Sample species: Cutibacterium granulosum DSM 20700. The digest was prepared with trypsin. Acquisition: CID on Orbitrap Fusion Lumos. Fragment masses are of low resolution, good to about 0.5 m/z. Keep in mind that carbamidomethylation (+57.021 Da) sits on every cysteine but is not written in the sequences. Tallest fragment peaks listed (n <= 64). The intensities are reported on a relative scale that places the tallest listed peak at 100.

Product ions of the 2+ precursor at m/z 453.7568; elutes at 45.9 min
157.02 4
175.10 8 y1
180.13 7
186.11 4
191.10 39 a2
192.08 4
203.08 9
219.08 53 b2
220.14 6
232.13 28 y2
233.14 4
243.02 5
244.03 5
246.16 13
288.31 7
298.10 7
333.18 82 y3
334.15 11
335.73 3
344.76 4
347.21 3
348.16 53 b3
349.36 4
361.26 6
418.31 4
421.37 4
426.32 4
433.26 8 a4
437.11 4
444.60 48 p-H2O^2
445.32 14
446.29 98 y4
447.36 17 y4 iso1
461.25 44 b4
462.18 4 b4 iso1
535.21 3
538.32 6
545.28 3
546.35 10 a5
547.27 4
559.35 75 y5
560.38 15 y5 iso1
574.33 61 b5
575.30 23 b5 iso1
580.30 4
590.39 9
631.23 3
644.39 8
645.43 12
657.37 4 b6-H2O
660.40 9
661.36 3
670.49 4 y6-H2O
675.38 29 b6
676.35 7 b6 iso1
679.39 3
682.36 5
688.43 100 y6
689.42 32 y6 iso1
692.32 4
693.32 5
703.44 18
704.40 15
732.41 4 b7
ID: AFELLTGR - confident
Precursor error: +2.2 ppm
Share of listed intensity explained: 77%
Bonds covered: 6 of 7
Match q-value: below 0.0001
From protein: CoA-substrate-specific enzyme activase (H641_01653, U1GMX3)
Organism: Cutibacterium granulosum
Observed mass: 905.499 Da
Order not shown by the fragments: A1-F2